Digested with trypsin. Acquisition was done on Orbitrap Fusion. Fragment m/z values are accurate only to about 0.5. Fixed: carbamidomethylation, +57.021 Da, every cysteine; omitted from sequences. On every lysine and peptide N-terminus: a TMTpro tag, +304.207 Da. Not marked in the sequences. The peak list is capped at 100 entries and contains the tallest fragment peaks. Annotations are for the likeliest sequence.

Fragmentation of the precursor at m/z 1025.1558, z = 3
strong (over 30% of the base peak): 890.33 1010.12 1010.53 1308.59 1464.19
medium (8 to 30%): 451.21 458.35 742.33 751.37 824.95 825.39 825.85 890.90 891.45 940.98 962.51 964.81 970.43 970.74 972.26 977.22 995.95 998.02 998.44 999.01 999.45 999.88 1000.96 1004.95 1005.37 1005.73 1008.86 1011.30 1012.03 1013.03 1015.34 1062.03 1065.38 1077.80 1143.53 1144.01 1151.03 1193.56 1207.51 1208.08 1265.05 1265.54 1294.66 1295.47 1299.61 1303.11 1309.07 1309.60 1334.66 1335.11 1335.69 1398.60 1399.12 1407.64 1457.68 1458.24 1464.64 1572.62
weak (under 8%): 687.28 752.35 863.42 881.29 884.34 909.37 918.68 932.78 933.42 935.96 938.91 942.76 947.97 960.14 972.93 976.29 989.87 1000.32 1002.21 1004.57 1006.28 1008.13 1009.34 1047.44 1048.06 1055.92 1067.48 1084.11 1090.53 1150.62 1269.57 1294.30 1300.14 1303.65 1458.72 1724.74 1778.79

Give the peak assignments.
y4 (458.35), y9 (1065.38), y10 (1193.56), y11 (1294.66), y13 (1572.62), b10++ (687.28), b11++ (751.37), b12++ (824.95), b13++ (890.33), b14++ (940.98), b15++ (1004.95), b16++ (1062.03), b17++ (1143.53), b18++ (1207.51), b19++ (1265.05), b20++ (1308.59), b23++ (1464.19), y8-H2O (933.42), y9-H2O (1047.44), b15-H2O++ (995.95), b20-H2O++ (1299.61), b22++ or y12-H2O (1407.64), y11 isotope (1295.47)

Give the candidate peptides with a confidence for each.
FHLGEPEASTQFMTQNYQDSPTLQ (confidence 99%)

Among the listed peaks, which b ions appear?
b10, b11, b12, b13, b14, b15, b16, b17, b18, b19, b20 and b23.